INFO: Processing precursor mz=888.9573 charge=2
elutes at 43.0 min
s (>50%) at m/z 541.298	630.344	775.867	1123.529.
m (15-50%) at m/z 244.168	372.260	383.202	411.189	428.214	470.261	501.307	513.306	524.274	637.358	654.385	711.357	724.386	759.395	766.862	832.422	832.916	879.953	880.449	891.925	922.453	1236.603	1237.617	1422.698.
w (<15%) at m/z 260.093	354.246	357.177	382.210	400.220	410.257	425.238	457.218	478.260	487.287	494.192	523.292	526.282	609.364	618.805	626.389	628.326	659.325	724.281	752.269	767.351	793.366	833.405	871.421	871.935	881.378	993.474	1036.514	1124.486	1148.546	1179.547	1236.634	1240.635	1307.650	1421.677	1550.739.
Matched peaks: y2 +PK (244.168) | y3 +K (372.260) | y4 +E (501.307) | y5 +E (630.344) | y6 +Q[Deamidated] (759.395) | y7 +Y (922.453) | y8 +N (1036.514) | y9 +S (1123.529) | y10 +L (1236.603) | y10++ (618.805) | y11 +A (1307.650) | y12 +N (1421.677) | y12++ (711.357) | y13 +E (1550.739) | y13++ (775.867) | y14++ +L (832.422) | b4 (470.261) | b5 +A (541.298) | b6 +L (654.385) | y13-H2O++ (766.862) | y13-NH3++ (767.351) | b5-H2O (523.292) | b5-NH3 (524.274) | b6-NH3 (637.358) | b7-NH3 (724.386) | a5 (513.306) | a6 (626.389) | parent-H2O++ (879.953) | parent-NH3++ (880.449) | internal-LEN (357.177) | internal-LENA (428.214) | internal-SNYQ[Deamidated] (494.192) | y14++ isotope (832.916)
Putative peptide: LLENALSNYQ[Deamidated]EEKPK (almost certain, 99%)
Modified residues: deamidation on Q10; Formula: C78H125N19O28; Calculated monoisotopic mass: 1775.8941 Da; Precursor error: +3.3 ppm; Share of listed intensity explained: 71%; Bonds covered: 13 of 14; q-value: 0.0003; Neutral mass: 1775.900 Da; Order taken from the database: P14-K15

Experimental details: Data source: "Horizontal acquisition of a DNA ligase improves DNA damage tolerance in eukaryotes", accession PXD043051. Origin (species): Adineta vaga. Conditions of this sample: material: whole animal soluble protein extract. The peptides come from proteins digested with trypsin. Acquisition instrument: timsTOF Pro.